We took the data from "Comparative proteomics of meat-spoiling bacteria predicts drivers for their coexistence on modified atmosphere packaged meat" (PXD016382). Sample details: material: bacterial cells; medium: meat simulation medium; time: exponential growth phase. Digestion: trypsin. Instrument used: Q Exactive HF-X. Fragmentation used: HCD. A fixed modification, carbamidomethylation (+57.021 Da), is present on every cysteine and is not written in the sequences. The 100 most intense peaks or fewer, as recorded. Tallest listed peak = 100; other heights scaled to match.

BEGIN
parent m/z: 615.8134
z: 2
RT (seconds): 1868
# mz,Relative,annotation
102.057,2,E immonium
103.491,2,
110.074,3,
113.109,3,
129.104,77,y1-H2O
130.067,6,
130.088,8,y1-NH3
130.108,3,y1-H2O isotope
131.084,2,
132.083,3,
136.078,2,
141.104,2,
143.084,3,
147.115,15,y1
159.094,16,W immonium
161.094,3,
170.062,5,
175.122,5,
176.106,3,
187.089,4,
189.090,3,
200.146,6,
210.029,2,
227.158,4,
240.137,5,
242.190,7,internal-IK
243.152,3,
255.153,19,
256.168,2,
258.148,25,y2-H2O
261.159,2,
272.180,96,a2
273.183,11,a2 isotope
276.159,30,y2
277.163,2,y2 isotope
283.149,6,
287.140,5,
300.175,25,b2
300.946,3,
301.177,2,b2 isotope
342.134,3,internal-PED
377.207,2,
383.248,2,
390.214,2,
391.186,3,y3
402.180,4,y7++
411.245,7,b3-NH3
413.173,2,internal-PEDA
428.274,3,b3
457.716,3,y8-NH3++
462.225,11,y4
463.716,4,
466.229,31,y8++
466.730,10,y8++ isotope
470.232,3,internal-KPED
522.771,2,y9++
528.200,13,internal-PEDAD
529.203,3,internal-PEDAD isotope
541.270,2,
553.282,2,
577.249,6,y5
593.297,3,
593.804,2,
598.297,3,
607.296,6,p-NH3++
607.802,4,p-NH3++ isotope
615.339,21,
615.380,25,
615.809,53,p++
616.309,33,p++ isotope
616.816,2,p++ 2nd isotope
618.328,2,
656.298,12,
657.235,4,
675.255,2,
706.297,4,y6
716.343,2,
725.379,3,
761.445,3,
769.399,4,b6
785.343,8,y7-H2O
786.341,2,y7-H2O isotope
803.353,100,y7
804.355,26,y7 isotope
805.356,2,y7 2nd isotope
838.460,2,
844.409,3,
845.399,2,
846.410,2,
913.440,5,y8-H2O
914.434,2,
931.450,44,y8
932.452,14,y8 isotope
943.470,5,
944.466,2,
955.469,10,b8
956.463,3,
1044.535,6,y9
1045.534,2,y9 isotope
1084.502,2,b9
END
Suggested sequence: WIKPEDADEK (0.99)
Precursor mass error: +15.8 ppm
Matched intensity: 77%
Bonds covered: 9 of 9
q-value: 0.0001
From protein: Peptide chain release factor 3 (prfC, A0A1D2K1X5)
Protein positions: 473-482
Taxon: Brochothrix thermosphacta
Stretches of unproven order: none